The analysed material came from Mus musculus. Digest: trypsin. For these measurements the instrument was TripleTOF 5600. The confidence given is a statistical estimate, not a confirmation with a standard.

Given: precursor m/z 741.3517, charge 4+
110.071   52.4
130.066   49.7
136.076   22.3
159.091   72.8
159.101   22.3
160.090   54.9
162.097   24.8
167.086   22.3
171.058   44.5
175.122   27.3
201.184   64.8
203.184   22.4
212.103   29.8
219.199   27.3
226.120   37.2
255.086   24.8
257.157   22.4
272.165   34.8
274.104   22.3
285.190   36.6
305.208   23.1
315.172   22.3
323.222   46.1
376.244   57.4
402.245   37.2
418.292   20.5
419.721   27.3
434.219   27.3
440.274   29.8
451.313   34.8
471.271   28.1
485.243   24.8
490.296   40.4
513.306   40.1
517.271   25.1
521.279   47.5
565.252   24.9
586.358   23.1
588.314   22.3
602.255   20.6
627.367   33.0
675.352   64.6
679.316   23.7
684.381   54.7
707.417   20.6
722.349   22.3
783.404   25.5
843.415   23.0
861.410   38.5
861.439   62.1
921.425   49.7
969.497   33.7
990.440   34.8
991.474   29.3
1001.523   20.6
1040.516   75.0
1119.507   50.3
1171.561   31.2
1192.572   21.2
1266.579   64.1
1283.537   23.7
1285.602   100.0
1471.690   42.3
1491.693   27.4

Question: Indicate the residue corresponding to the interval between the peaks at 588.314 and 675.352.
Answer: Taking the difference yields 87.038, in agreement with serine (S), residue mass 87.032.

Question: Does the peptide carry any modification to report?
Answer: Yes, namely an iTRAQ 8-plex tag on the N-terminus.

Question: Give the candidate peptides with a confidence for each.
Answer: [+304.2054]-ANHGPGMAMNWPQFEEWSADLNR, 90%

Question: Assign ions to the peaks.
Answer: 175.122 [y(1)], 402.245 [y(3)], 517.271 [y(4)], 588.314 [y(5)], 675.352 [y(6)], 861.410 [y(7)], 1119.507 [y(9)], 1266.579 [y(10)], 1491.693 [y(12)], 376.244 [b(1)], 490.296 [b(2)], 684.381 [b(4)], 419.721 [b(6)^2], 969.497 [b(7)], 485.243 [b(7)^2], 1040.516 [b(8)], 1171.561 [b(9)], 1285.602 [b(10)], 1471.690 [b(11)], 843.415 [y(7)-H2O], 212.103 [internal GPG], 226.120 [internal PQ], 274.104 [internal SAD], 110.071 [imm. H], 159.091 [imm. W]

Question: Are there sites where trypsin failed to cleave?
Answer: None present.

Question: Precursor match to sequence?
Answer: Error in ppm: +6.2 (calculated m/z 741.3471).

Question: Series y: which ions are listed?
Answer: y1, y3, y4, y5, y6, y7, y9, y10 and y12.